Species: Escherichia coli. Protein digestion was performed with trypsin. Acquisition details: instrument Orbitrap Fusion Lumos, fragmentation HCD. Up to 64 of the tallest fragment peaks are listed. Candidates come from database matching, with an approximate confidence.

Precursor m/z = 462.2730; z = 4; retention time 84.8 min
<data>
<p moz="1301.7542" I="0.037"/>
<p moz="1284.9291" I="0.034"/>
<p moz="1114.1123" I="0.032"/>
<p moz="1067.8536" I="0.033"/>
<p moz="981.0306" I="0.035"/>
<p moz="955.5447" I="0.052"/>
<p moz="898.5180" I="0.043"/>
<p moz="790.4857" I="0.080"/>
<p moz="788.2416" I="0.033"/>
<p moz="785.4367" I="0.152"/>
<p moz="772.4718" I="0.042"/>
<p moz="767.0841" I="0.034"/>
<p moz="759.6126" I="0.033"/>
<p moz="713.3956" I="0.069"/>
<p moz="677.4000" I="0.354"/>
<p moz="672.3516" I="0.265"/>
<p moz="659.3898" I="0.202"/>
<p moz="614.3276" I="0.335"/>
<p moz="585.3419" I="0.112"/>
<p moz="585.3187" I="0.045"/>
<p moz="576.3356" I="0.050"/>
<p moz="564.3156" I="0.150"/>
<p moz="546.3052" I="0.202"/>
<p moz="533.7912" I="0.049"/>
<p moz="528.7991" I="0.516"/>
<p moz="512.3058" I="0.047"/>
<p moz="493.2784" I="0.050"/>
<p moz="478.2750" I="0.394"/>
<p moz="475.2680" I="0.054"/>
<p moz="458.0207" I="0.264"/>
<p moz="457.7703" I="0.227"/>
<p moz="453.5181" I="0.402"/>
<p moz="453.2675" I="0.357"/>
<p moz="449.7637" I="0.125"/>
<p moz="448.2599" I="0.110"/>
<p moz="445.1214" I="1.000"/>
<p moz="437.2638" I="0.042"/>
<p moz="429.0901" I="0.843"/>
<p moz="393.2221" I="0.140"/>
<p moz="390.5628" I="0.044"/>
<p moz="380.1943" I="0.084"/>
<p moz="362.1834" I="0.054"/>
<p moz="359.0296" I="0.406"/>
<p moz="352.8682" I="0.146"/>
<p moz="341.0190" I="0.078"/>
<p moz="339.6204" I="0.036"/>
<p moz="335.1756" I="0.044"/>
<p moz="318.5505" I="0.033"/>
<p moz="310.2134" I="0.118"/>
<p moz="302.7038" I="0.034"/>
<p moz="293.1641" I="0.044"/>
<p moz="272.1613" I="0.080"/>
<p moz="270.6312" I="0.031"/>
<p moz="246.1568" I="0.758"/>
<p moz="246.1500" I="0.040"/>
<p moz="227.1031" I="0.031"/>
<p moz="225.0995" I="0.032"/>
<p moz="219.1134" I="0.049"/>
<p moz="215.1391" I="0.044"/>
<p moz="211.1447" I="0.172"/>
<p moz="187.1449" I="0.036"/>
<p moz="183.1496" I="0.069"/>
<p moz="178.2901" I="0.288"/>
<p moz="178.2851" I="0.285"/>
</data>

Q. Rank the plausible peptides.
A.
  EIHIALLTGLLSHIGMK (0.99)

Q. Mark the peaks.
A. y3 +GMK = 335.1756, y4 +I = 448.2599, y5 +H = 585.3187, y5 2+ = 293.1641, y6 +S = 672.3516, y7 +L = 785.4367, y7 2+ = 393.2221, y8 +L = 898.5180, y8 2+ = 449.7637, y9 +G = 955.5447, y9 2+ = 478.2750, y10 2+ +T = 528.7991, y10 3+ = 352.8682, y11 2+ +L = 585.3419, y11 3+ = 390.5628, b3 +EIH = 380.1943, b4 +I = 493.2784, b5 +A = 564.3156, b6 +L = 677.4000, b7 +L = 790.4857, y11-H2O 2+ = 576.3356, b3-H2O = 362.1834, b4-H2O = 475.2680, b5-H2O = 546.3052, b6-H2O = 659.3898, b7-H2O = 772.4718, b8-H2O 2+ = 437.2638, a2 = 215.1391, parent-H2O 4+ = 457.7703, parent-NH3 4+ = 458.0207, int. SH = 225.0995, int. LTG = 272.1613

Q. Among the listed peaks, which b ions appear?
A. b3, b4, b5, b6 and b7.

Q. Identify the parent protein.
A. ATP-dependent RNA helicase HrpA (hrpA, P43329), residues 621 to 637.